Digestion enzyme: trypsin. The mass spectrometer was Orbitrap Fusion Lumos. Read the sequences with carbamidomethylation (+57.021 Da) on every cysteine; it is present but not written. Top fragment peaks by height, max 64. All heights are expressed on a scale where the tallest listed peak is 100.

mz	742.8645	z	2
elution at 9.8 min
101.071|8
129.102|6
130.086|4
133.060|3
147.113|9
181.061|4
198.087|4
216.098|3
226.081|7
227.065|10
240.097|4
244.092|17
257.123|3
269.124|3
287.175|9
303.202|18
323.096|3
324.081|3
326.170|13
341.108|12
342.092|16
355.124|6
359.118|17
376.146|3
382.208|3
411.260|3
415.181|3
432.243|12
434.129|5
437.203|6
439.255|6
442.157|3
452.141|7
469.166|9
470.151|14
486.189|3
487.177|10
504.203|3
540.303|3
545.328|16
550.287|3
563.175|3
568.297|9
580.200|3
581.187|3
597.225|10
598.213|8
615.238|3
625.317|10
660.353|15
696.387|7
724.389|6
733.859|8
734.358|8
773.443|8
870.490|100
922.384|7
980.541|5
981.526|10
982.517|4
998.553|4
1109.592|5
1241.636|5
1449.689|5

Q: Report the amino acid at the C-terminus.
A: Lysine, K.

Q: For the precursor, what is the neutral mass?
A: Take the m/z, subtract 1.00728, multiply what remains by 2, and you get 1483.714 Da.

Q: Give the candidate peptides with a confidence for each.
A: QDDQQPLDLEGVK
Confidence in the match: confident

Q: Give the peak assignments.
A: a(1) (101.071) | y(1)-H2O (129.102) | y(1)-NH3 (130.086) | y(1) (147.113) | a(2) (216.098) | b(2)-H2O (226.081) | b(2)-NH3 (227.065) | b(2) (244.092) | int QQ (257.123) | y(3) (303.202) | int PLD (326.170) | b(3)-H2O (341.108) | b(3)-NH3 (342.092) | b(3) (359.118) | int DLEG (415.181) | y(4) (432.243) | int PLDL (439.255) | b(4)-H2O (469.166) | b(4)-NH3 (470.151) | b(4) (487.177) | y(5) (545.328) | int PLDLE (568.297) | b(5)-H2O (597.225) | b(5)-NH3 (598.213) | b(5) (615.238) | int PLDLEG (625.317) | y(6) (660.353) | parent-H2O++ (733.859) | parent-H2O++ 13C (734.358) | y(7) (773.443) | y(8) (870.490) | b(8)-H2O (922.384) | y(9)-H2O (980.541) | y(9)-NH3 (981.526) | y(9) (998.553) | y(11) (1241.636)

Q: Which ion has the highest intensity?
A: The identity of the m/z 870.490 peak is y(8): the last 8 residues (PLDLEGVK), charge 1+.

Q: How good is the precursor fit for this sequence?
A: Error in ppm: -0.7 (calculated m/z 742.8650).